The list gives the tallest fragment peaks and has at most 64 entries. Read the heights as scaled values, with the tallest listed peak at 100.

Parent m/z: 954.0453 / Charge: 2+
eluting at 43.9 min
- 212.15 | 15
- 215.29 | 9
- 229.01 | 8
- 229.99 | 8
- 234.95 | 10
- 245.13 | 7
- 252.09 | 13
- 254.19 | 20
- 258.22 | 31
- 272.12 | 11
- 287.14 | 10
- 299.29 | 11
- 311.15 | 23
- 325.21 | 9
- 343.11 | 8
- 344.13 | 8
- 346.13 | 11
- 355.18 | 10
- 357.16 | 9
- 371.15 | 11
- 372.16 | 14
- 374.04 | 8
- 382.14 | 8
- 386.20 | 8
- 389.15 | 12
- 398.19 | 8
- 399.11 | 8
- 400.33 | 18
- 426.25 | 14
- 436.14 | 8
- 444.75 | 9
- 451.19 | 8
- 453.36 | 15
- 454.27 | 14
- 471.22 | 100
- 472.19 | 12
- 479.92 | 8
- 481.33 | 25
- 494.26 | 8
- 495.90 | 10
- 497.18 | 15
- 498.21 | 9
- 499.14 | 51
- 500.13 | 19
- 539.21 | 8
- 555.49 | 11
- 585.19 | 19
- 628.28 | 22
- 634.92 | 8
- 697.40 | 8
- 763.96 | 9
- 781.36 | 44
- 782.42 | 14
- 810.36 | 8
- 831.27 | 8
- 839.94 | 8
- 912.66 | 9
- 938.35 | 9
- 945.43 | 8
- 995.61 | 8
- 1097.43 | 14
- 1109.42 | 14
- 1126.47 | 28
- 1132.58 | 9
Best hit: KGTLVPTINAMPVNPNIK, 0.99
Modified residues: none
Calculated mass: 1906.0710 Da
Share of listed intensity explained: 40%
Cleavages seen: 9 of 17
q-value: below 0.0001
From protein: Polyketide synthase PksR (pksR, O31784)
Position in protein: 893-910
Organism: Bacillus subtilis
Neutral mass: 1906.076 Da
Residues the ladder does not order: K1-T3, L4-V5, P6-T7, N9-A10, P12-V13, N16-K18
Peak assignments:
- 287.14: b3
- 372.16: a4
- 374.04: y3
- 382.14: b4-18
- 471.22: y4
- 472.19: y4 iso1
- 499.14: b5
- 500.13: b5 iso1
- 585.19: y5
- 697.40: b7
- 781.36: y7
- 810.36: b8
- 995.61: b10
- 1097.43: y10
- 1109.42: b11-17
- 1126.47: b11

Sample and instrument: Organism: Bacillus subtilis subsp. subtilis NCIB 3610 = ATCC 6051 = DSM 10. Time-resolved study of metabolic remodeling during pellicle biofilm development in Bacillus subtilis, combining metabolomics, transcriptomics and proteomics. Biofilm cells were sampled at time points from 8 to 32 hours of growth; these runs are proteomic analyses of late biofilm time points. Sample details: strain: NCIB 3610; material: pellicle biofilm cells; time: 28 h. The digest was prepared with trypsin. MS2 fragmentation method: HCD. Low-resolution MS/MS; allow 0.5 m/z on fragment masses.